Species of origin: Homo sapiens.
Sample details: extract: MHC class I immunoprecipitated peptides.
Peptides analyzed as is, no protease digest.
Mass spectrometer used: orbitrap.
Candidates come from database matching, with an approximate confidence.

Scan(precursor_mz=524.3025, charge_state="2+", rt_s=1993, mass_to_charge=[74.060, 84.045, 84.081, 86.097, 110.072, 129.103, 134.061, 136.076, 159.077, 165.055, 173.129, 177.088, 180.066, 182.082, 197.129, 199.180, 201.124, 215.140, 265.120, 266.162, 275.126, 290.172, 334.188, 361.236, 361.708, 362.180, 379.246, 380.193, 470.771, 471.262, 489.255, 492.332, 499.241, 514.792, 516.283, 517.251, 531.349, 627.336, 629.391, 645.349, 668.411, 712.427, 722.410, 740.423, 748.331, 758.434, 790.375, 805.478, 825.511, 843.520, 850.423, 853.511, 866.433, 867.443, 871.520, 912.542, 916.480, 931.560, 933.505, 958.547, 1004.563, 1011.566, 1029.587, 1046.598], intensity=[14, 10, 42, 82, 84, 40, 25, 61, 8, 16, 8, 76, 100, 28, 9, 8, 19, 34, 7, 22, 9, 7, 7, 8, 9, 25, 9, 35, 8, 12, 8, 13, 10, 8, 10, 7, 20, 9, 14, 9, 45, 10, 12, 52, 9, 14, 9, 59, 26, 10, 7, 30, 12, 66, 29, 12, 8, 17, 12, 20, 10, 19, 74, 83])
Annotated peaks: 177.088 is y2, 290.172 is y3, 531.349 is y5, 668.411 is y6, 805.478 is y7, 380.193 is b3, 517.251 is b4, 645.349 is b5, 758.434 is b6, 871.520 is b7, 958.547 is b8, 159.077 is y2-H2O, 362.180 is b3-H2O, 499.241 is b4-H2O, 627.336 is b5-H2O, 740.423 is b6-H2O, 853.511 is b7-H2O, 470.771 is b8-H2O 2+, 471.262 is b8-NH3 2+, 215.140 is a2, 489.255 is a4, 843.520 is a7, 173.129 is internal LS-CO, 201.124 is internal LS, 266.162 is internal HK, 275.126 is internal HH, 379.246 is internal HKL, 492.332 is internal HKLL, 84.045 is imm E-H2O, 84.081 is imm K-NH3, 86.097 is imm L/I, 110.072 is imm H
Best hit: ELHHKLLSA
Match confidence: high, 99%
PTMs: none
Formula: C47H78N14O13
Precursor error: +3.0 ppm
Bonds covered: 7 of 8
Protein match: Plectin (PLEC, Q15149)
Location: 2899-2907
Residues the ladder does not order: E1-L2